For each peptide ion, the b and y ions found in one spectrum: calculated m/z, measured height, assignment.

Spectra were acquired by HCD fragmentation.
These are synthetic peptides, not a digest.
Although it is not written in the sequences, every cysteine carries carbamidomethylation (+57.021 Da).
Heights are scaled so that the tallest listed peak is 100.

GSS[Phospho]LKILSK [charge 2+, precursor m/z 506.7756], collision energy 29
145.061 ; intensité 9 b2
147.113 ; intensité 40 y1
234.145 ; intensité 48 y2
312.059 ; intensité 7 b3
347.229 ; intensité 25 y3
351.250 ; intensité 27 y6^2
434.749 ; intensité 5 y7^2
460.313 ; intensité 27 y4
588.408 ; intensité 25 y5
666.322 ; intensité 12 b6
701.492 ; intensité 100 y6
779.406 ; intensité 13 b7

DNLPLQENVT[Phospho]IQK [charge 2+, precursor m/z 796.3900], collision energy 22
147.113 ; intensité 3 y1
230.077 ; intensité 36 b2
275.171 ; intensité 7 y2
343.161 ; intensité 19 b3
388.255 ; intensité 2 y3
440.214 ; intensité 2 b4
553.298 ; intensité 5 b5
569.269 ; intensité 10 y4
625.313 ; intensité 100 y10^2
668.338 ; intensité 1 y5
681.357 ; intensité 4 b6
681.855 ; intensité 21 y11^2
738.877 ; intensité 4 y12^2
782.381 ; intensité 7 y6
810.399 ; intensité 2 b7
911.423 ; intensité 9 y7
924.442 ; intensité 2 b8
1023.511 ; intensité 5 b9
1039.482 ; intensité 4 y8
1152.566 ; intensité 4 y9
1249.619 ; intensité 59 y10
1317.609 ; intensité 3 b11
1445.667 ; intensité 2 b12

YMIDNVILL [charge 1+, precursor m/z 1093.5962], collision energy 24
295.111 ; intensité 2 b2
408.195 ; intensité 3 b3
523.222 ; intensité 6 b4
571.381 ; intensité 2 y5
637.265 ; intensité 10 b5
736.333 ; intensité 100 b6
849.417 ; intensité 83 b7
962.502 ; intensité 54 b8